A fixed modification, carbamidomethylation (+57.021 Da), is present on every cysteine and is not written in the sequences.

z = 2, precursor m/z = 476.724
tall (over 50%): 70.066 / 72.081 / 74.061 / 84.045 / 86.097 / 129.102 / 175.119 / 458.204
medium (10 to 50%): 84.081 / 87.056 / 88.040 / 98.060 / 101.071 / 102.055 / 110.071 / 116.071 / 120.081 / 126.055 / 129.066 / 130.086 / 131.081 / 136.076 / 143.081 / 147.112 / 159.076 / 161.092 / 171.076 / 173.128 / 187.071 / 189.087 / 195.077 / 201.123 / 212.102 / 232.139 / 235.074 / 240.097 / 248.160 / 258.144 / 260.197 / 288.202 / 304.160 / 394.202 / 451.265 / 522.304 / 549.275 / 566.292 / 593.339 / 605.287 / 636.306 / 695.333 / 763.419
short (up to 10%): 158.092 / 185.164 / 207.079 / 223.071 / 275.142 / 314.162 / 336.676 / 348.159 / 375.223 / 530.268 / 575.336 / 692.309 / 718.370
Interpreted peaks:
  175.119 y1
  304.160 y2
  605.287 y5
  718.370 y6
  235.074 b2
  348.159 b3
  158.092 y1-NH3
  394.202 y7-H2O++
  171.076 b2-CH4SO
  207.079 a2
  72.081 imm(V)
  84.045 imm(E-H2O)
  86.097 imm(L/I)
  88.040 imm(D)
  102.055 imm(E)
Interpretation: M[Oxidation]SISVDER
Est. probability: 0.75
Alternatives: EQEDYIR [0.10]
The fragments do not clearly separate these candidates.

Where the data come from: The sample was sourced from Mus musculus. Sample conditions: strain: Pkd1 flox/flox; Pax8rtTA; TetOCre; material: primary kidney cell culture; extract: anti-Anks3 immunoprecipitate, 75 kDa gel band. Peptides were generated by digestion with trypsin. Tandem mass spectra were obtained on Q Exactive Plus.